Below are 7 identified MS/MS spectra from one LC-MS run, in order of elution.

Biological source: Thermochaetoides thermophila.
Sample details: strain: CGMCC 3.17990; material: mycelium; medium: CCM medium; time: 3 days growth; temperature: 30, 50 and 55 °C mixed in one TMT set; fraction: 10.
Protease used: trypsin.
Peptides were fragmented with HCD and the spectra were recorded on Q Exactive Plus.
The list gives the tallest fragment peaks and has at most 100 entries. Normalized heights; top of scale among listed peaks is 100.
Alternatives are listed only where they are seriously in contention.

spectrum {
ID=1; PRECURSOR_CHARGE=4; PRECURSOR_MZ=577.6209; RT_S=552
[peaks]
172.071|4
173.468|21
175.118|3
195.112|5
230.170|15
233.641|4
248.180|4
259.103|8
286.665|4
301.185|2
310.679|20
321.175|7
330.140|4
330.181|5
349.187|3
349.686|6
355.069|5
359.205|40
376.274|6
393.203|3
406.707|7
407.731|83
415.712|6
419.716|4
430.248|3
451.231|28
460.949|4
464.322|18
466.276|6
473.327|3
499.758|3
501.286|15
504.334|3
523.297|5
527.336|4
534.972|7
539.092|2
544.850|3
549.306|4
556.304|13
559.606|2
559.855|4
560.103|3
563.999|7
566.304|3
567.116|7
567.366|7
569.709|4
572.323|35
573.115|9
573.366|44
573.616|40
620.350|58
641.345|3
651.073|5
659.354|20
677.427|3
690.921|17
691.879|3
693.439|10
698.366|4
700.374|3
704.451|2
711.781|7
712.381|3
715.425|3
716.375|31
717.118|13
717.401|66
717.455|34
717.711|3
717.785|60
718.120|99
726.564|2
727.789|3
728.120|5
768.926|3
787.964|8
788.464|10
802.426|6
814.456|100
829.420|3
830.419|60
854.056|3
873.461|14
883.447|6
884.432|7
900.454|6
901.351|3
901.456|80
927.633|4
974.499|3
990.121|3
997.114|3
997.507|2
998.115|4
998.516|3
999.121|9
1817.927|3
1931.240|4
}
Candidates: {"[TMT6plex]-SQRPVK[TMT6plex]PEPPK[TMT6plex]K[TMT6plex]": 0.85, "something unlisted": 0.15}
Modified residues: a TMT 6/10/11-plex tag on the N-terminus, a TMT 6/10/11-plex tag on K6, a TMT 6/10/11-plex tag on K11 and a TMT 6/10/11-plex tag on K12
Intensity explained: 14%
Peak annotations: {"230.170": "cleaved tag", "301.185": "b(3)^2", "376.274": "y(1)", "460.949": "b(8)^3", "464.322": "y(4)^2", "504.334": "y(7)^3", "569.709": "y(9)^3", "573.115": "p-H2O^4", "573.366": "p-NH3^4", "573.616": "p-NH3^4+i", "690.921": "b(8)^2", "787.964": "b(10)^2", "788.464": "b(10)^2+i", "854.056": "y(9)^2", "927.633": "y(4)"}

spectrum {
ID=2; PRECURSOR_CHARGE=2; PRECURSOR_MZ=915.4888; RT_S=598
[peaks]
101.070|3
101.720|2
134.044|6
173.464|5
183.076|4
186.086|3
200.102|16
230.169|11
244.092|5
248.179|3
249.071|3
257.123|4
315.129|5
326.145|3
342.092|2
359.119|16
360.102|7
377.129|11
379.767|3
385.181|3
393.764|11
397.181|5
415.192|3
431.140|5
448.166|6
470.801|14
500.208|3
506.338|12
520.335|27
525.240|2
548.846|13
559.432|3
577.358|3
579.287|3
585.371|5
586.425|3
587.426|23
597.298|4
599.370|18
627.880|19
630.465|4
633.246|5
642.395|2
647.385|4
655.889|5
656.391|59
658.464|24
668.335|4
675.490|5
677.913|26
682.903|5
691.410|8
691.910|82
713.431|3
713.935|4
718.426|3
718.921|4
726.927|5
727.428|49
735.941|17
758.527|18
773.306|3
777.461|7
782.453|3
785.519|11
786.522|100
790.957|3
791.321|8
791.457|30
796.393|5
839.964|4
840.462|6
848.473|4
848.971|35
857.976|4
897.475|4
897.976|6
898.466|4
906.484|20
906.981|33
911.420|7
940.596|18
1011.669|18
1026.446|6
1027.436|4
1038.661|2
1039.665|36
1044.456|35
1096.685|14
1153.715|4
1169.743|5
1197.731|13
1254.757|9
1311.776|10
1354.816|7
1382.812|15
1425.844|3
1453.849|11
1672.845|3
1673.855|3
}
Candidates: {"[TMT6plex]-K[TMT6plex]AQPGVGTGGAAQDD": 0.99}
Modified residues: a TMT 6/10/11-plex tag on the N-terminus and a TMT 6/10/11-plex tag on K1
Intensity explained: 76%
Peak annotations: {"101.070": "immonium Q", "134.044": "y(1)", "186.086": "internal-GGA", "200.102": "internal-AQ", "230.169": "cleaved tag", "244.092": "internal-QD", "249.071": "y(2)", "257.123": "internal-GGAA", "315.129": "internal-AQD", "359.119": "y(3)-H2O", "360.102": "y(3)-NH3", "377.129": "y(3)", "431.140": "y(4)-NH3", "448.166": "y(4)", "548.846": "b(7)^2", "559.432": "a(1)", "587.426": "b(1)", "599.370": "b(8)^2", "627.880": "b(9)^2", "630.465": "a(2)", "633.246": "y(7)", "647.385": "b(10)-H2O^2", "656.391": "b(10)^2", "658.464": "b(2)", "682.903": "b(11)-H2O^2", "691.910": "b(11)^2", "718.426": "b(12)-H2O^2", "718.921": "b(12)-NH3^2", "727.428": "b(12)^2", "758.527": "a(3)", "773.306": "y(9)-H2O", "782.453": "b(13)-H2O^2", "786.522": "b(3)", "791.321": "y(9)", "791.457": "b(13)^2", "839.964": "b(14)-H2O^2", "840.462": "b(14)-NH3^2", "848.971": "b(14)^2", "906.484": "p-H2O^2", "906.981": "p-NH3^2", "940.596": "b(5)", "1011.669": "a(6)", "1026.446": "y(12)-H2O", "1027.436": "y(12)-NH3", "1039.665": "b(6)", "1044.456": "y(12)", "1096.685": "b(7)", "1169.743": "a(8)", "1197.731": "b(8)", "1254.757": "b(9)", "1311.776": "b(10)", "1354.816": "a(11)", "1382.812": "b(11)", "1453.849": "b(12)"}

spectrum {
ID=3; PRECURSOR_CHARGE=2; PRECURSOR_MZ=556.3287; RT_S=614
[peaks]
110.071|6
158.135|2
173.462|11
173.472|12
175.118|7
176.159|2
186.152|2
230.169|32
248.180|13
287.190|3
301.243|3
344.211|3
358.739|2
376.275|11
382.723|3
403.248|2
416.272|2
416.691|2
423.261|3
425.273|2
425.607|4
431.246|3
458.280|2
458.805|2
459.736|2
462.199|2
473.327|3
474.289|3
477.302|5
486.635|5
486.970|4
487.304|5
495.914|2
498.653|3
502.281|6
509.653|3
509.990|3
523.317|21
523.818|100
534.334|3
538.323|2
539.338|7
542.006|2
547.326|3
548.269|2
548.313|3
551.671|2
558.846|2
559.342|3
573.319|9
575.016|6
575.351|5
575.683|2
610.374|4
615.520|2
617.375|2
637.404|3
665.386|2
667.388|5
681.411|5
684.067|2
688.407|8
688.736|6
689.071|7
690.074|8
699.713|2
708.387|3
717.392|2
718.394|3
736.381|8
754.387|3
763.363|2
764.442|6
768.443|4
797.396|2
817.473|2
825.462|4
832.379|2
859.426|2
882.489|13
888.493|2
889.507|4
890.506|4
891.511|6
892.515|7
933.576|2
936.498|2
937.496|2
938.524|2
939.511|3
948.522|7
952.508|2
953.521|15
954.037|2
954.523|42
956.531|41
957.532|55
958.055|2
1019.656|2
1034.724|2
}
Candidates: {"[TMT6plex]-GGSAAYK[TMT6plex]": 0.90}
Modified residues: a TMT 6/10/11-plex tag on the N-terminus and a TMT 6/10/11-plex tag on K7
Intensity explained: 16%
Peak annotations: {"230.169": "cleaved tag", "287.190": "b(1)", "344.211": "b(2)", "376.275": "y(1)", "403.248": "a(3)", "431.246": "b(3)", "474.289": "a(4)", "502.281": "b(4)", "539.338": "y(2)", "547.326": "p-H2O^2", "573.319": "b(5)", "610.374": "y(3)", "681.411": "y(4)", "708.387": "a(6)", "736.381": "b(6)", "768.443": "y(5)", "825.462": "y(6)"}

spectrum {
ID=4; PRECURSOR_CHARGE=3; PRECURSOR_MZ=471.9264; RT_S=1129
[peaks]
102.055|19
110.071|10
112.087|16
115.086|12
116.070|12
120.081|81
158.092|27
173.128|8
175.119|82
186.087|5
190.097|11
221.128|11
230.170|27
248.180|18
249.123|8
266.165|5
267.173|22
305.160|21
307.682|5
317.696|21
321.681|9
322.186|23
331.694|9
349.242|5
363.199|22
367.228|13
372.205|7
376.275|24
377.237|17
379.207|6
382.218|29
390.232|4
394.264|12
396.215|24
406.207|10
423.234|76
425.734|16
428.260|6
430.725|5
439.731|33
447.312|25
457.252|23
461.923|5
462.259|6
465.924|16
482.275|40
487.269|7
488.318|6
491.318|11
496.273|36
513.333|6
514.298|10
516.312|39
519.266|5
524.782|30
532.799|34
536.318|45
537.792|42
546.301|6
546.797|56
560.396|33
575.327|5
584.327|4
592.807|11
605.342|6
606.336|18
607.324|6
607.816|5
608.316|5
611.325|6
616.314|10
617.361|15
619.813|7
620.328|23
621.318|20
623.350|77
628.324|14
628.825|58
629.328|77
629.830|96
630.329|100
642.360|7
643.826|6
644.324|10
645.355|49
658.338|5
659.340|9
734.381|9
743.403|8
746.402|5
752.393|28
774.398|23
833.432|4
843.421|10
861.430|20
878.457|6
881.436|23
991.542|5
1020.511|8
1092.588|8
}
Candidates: {"[TMT6plex]-FREESLTFR": 0.99}
Modified residues: a TMT 6/10/11-plex tag on the N-terminus
Intensity explained: 51%
Peak annotations: {"102.055": "immonium E", "112.087": "immonium R-NH3", "120.081": "immonium F", "158.092": "y(1)-NH3", "175.119": "y(1)", "221.128": "internal-TF-CO", "230.170": "cleaved tag", "249.123": "internal-TF", "267.173": "b(2)^2", "305.160": "y(2)-NH3", "322.186": "y(2)", "331.694": "b(3)^2", "349.242": "a(1)", "377.237": "b(1)", "396.215": "b(4)^2", "406.207": "y(3)-NH3", "423.234": "y(3)", "430.725": "b(5)-H2O^2", "439.731": "b(5)^2", "465.924": "p-H2O^3", "487.269": "b(6)-H2O^2", "496.273": "b(6)^2", "516.312": "b(2)-NH3", "519.266": "y(8)^2", "536.318": "y(4)", "537.792": "b(7)-H2O^2", "546.797": "b(7)^2", "605.342": "y(5)-H2O", "611.325": "b(8)-H2O^2", "620.328": "b(8)^2", "623.350": "y(5)", "645.355": "b(3)-NH3", "734.381": "y(6)-H2O", "752.393": "y(6)", "774.398": "b(4)-NH3", "861.430": "b(5)-NH3", "878.457": "b(5)", "881.436": "y(7)", "991.542": "b(6)", "1020.511": "y(8)-NH3", "1092.588": "b(7)"}

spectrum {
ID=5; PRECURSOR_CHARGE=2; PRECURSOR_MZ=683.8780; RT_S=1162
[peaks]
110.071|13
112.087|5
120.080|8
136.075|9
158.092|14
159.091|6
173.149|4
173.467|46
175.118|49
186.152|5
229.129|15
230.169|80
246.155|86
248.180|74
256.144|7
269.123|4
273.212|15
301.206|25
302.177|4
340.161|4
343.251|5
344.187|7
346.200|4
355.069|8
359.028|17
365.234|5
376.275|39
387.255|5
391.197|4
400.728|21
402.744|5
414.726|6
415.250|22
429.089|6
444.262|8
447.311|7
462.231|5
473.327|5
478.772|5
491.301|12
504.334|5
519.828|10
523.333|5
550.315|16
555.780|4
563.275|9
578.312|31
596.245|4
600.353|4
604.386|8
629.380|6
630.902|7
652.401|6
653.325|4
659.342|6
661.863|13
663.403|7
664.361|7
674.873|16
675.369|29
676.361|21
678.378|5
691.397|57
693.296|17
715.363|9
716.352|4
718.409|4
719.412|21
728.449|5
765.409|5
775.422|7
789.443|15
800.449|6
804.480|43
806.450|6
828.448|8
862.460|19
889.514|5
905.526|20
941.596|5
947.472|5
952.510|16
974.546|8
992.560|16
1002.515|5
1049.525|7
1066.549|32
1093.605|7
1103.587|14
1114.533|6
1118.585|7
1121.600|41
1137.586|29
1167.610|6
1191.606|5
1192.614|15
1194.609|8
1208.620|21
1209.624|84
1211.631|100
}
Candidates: {"[TMT6plex]-ANYLLTSEAR": 0.99}
Modified residues: a TMT 6/10/11-plex tag on the N-terminus
Intensity explained: 47%
Peak annotations: {"112.087": "immonium R-NH3", "136.075": "immonium Y", "158.092": "y(1)-NH3", "175.118": "y(1)", "229.129": "y(2)-NH3", "230.169": "cleaved tag", "246.155": "y(2)", "273.212": "a(1)", "301.206": "b(1)", "387.255": "a(2)", "391.197": "internal-NYL", "415.250": "b(2)", "462.231": "y(4)", "550.315": "a(3)", "563.275": "y(5)", "578.312": "b(3)", "663.403": "a(4)", "674.873": "p-H2O^2", "675.369": "p-NH3^2", "676.361": "y(6)", "691.397": "b(4)", "789.443": "y(7)", "804.480": "b(5)", "905.526": "b(6)", "952.510": "y(8)", "974.546": "b(7)-H2O", "992.560": "b(7)", "1049.525": "y(9)-NH3", "1066.549": "y(9)", "1093.605": "a(8)", "1103.587": "b(8)-H2O", "1121.600": "b(8)"}

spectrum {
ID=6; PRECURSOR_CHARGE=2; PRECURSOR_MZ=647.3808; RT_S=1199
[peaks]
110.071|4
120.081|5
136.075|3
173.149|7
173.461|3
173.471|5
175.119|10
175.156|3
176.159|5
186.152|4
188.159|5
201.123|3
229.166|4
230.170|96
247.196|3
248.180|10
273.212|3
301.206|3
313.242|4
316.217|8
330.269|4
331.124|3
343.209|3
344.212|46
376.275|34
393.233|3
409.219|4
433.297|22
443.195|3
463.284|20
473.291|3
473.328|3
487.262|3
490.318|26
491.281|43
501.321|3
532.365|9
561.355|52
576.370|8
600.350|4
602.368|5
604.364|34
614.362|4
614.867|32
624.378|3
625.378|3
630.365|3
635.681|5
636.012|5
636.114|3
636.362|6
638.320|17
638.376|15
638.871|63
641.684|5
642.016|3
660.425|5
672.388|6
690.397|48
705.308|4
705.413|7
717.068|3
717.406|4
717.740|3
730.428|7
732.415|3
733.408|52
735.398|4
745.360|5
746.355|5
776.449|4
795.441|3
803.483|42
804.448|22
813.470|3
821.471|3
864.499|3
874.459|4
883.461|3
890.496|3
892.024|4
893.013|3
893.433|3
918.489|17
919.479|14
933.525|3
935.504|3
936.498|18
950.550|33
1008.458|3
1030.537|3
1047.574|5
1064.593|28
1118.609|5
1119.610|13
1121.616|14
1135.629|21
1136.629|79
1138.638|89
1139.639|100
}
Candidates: {"[TMT6plex]-NFLEANK[TMT6plex]": 0.99}
Modified residues: a TMT 6/10/11-plex tag on the N-terminus and a TMT 6/10/11-plex tag on K7
Intensity explained: 49%
Peak annotations: {"120.081": "immonium F", "230.170": "cleaved tag", "316.217": "a(1)", "344.212": "b(1)", "376.275": "y(1)", "463.284": "a(2)", "473.291": "y(2)-NH3", "490.318": "y(2)", "491.281": "b(2)", "561.355": "y(3)", "576.370": "a(3)", "604.364": "b(3)", "638.376": "p-H2O^2", "638.871": "p-NH3^2", "672.388": "y(4)-H2O", "690.397": "y(4)", "705.413": "a(4)", "733.408": "b(4)", "776.449": "a(5)", "803.483": "y(5)", "804.448": "b(5)", "890.496": "a(6)", "918.489": "b(6)", "933.525": "y(6)-NH3", "950.550": "y(6)"}

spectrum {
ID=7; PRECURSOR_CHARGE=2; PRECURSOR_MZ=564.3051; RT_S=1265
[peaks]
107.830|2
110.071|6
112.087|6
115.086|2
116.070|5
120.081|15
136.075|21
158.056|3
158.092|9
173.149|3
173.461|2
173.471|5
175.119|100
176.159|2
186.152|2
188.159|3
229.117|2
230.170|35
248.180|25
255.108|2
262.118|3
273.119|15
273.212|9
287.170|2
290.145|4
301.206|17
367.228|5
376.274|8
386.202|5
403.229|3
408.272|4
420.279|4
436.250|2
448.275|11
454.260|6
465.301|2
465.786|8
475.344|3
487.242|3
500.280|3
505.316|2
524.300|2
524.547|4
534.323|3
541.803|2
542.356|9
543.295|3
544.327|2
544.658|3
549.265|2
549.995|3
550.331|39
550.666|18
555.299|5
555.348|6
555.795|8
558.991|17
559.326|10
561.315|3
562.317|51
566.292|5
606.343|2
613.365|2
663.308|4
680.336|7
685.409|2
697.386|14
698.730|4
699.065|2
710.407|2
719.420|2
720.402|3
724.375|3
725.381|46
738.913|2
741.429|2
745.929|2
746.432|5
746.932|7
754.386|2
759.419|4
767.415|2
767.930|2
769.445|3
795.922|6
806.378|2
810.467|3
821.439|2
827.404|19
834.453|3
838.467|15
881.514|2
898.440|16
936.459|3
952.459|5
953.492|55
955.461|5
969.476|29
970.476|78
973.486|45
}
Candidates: {"[TMT6plex]-AFNYLDR": 0.99}
Modified residues: a TMT 6/10/11-plex tag on the N-terminus
Intensity explained: 51%
Peak annotations: {"112.087": "immonium R-NH3", "120.081": "immonium F", "136.075": "immonium Y", "158.092": "y(1)-NH3", "175.119": "y(1)", "229.117": "internal-LD", "230.170": "cleaved tag", "262.118": "internal-FN", "273.119": "y(2)-NH3", "273.212": "a(1)", "290.145": "y(2)", "301.206": "b(1)", "386.202": "y(3)-NH3", "403.229": "y(3)", "420.279": "a(2)", "448.275": "b(2)", "534.323": "a(3)", "549.265": "y(4)-NH3", "555.299": "p-H2O^2", "555.795": "p-NH3^2", "562.317": "b(3)", "566.292": "y(4)", "663.308": "y(5)-NH3", "680.336": "y(5)", "697.386": "a(4)", "725.381": "b(4)", "810.467": "a(5)", "821.439": "b(5)-NH3", "827.404": "y(6)", "838.467": "b(5)", "936.459": "b(6)-NH3", "953.492": "b(6)"}